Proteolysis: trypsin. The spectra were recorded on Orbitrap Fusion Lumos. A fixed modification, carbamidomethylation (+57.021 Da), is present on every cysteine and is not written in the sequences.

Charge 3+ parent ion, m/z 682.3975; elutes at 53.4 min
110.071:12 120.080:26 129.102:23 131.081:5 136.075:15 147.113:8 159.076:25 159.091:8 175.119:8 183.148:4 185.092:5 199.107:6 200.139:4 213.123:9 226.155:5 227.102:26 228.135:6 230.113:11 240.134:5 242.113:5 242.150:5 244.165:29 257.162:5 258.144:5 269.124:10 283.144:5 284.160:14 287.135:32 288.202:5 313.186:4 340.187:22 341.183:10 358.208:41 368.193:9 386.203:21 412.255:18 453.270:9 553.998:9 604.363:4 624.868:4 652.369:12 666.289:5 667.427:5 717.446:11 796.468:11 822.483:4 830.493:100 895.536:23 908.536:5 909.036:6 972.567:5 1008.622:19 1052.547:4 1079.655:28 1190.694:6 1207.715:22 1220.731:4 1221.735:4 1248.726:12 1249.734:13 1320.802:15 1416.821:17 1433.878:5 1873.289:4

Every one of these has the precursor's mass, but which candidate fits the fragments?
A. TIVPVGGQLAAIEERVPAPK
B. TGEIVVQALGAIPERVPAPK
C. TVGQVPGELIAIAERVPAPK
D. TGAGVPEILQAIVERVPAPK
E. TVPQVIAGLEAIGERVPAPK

Choice D (TGAGVPEILQAIVERVPAPK).

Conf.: 99%
Peak identities: 830.49 y15++, 358.21 a5, 287.14 b4, 244.17 y2, 1079.66 y10, 227.10 int(PE), 159.08 b2, 895.54 y8, 129.10 y1-H2O, 1207.72 y11, 340.19 int(PEI), 386.20 b5, 1008.62 y9, 412.26 y4, 1320.80 y12, 652.37 int(PEILQA), 717.45 y13++, 230.11 b3, 796.47 y7, 269.12 b4-H2O, 368.19 b5-H2O, 453.27 int(PEIL), 147.11 y1, 199.11 int(PE-CO), 228.14 int(AGV), 909.04 y17++ M+1, 1190.69 y11-NH3, 667.43 y6, 131.08 a2, 972.57 y19++, 226.16 y2-H2O, 908.54 y17++, 242.15 int(LQ), 1433.88 y13, 313.19 int(LQA), 604.36 y11++